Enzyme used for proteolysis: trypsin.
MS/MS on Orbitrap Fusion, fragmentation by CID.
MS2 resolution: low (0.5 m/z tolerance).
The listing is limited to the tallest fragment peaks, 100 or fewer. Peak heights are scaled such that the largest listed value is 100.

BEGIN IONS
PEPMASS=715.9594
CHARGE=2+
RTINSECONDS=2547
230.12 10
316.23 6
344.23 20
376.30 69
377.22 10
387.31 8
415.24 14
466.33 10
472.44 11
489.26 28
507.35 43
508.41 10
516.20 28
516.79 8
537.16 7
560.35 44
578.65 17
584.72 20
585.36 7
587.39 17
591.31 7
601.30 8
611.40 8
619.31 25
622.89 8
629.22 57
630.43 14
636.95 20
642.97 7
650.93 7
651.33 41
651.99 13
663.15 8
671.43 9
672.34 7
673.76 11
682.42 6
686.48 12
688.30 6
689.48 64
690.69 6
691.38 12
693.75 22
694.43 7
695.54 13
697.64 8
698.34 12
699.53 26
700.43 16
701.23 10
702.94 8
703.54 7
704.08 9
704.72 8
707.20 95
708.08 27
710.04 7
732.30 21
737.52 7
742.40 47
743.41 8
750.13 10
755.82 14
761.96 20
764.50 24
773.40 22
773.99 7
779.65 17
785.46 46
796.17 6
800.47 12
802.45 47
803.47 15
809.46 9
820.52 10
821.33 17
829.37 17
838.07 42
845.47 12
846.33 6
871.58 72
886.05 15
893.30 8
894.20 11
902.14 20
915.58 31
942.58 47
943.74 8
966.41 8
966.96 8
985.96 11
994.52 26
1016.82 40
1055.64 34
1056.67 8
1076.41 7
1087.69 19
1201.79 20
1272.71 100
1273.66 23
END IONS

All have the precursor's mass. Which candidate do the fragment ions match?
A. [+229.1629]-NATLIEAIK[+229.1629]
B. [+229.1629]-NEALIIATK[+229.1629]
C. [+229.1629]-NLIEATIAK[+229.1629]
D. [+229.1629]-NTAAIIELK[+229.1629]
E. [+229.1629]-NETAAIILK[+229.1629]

A fits best. Matching the b and y ions to the spectrum gives 17 for A, 5 for B, 8 for C, 10 for D and 7 for E.

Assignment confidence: secure, 99%
Fragment annotation:
m/z 376.30: y1
m/z 489.26: y2
m/z 560.35: y3
m/z 689.48: y4
m/z 802.45: y5
m/z 915.58: y6
m/z 1016.82: y7
m/z 1087.69: y8
m/z 344.23: b1
m/z 415.24: b2
m/z 516.20: b3
m/z 629.22: b4
m/z 742.40: b5
m/z 871.58: b6
m/z 942.58: b7
m/z 1055.64: b8
m/z 671.43: y4-H2O
m/z 611.40: b4-H2O
m/z 316.23: a1
m/z 387.31: a2
m/z 601.30: a4
m/z 707.20: parent-H2O^2
m/z 377.22: y1 isotope
m/z 743.41: b5 isotope
m/z 803.47: y5 isotope
m/z 943.74: b7 isotope
m/z 1056.67: b8 isotope